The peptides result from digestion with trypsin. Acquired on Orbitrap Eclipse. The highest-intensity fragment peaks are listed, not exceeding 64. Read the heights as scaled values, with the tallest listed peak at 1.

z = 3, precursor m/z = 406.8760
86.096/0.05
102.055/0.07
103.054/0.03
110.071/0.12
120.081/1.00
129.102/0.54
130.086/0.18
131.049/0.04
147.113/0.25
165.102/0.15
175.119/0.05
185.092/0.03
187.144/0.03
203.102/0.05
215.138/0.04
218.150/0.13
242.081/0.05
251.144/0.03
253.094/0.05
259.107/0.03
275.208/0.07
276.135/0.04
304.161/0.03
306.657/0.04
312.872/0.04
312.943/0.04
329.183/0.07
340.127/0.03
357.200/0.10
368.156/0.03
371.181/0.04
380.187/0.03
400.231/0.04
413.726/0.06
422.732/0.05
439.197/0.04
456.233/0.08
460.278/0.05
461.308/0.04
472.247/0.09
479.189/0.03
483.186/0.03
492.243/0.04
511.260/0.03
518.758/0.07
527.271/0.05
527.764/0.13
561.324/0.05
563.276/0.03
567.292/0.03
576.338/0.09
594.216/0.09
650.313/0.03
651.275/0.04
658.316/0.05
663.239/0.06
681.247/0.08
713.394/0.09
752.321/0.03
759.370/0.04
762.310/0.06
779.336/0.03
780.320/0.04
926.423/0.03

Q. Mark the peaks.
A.
147.113 → y1
275.208 → y2
461.308 → y4
576.338 → y5
713.394 → y6
357.200 → y6++
472.247 → y8++
276.135 → b2
129.102 → y1-H2O
130.086 → y1-NH3
527.271 → y9-H2O++
527.764 → y9-NH3++
259.107 → b2-NH3
253.094 → int HD
340.127 → int HDS
368.156 → int TEH
439.197 → int HDSV
483.186 → int TEHD
102.055 → immonium E
110.071 → immonium H
120.081 → immonium F

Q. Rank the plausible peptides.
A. FQTEHDSVKK
Conf.: almost certain, 99%

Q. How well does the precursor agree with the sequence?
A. The m/z calculates to 406.8753, so the error is +1.7 ppm.

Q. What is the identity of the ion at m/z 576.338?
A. m/z 576.338 is due to y5, that is, the last 5 residues (DSVKK), charge 1+.